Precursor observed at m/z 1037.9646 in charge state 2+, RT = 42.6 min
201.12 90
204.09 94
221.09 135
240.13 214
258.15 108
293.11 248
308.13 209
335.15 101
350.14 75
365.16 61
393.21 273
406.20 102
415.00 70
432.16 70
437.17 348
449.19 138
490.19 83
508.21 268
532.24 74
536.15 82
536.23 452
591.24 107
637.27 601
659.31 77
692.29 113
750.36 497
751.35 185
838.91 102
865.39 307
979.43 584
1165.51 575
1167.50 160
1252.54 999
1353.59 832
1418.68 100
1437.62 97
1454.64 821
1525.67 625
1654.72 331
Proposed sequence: ISGYEATTSWNDLTSNC(+57.02)R
Confidence: high, 99%
Other contenders: nothing close
Modified residues: carbamidomethylation on C17
Intensity explained: 81%
Taxon: Galleria mellonella
Observed mass: 2073.915 Da
Specificity: one end was not made by the enzyme
Stretches of unproven order: I1-S2, C17-R18
What each peak is: 201.12: b2, 221.09: GY internal, 240.13: b3-H2O, 258.15: b3, 293.11: YE internal, 308.13: SGY internal, 335.15: y2, 350.14: GYE internal, 437.17: SGYE internal, 449.19: y3, 536.23: y4, 637.27: y5, 750.36: y6, 865.39: y7, 979.43: y8, 1165.51: y9, 1252.54: y10, 1353.59: y11, 1437.62: y12-NH3, 1454.64: y12, 1525.67: y13, 1654.72: y14

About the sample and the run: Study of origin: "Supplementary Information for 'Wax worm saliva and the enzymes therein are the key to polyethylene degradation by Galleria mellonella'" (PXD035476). Biological source: Galleria mellonella. Experimental condition: material: saliva; time: larva; medium: beeswax. The sample was digested using trypsin. Instrument used: Q Exactive HF.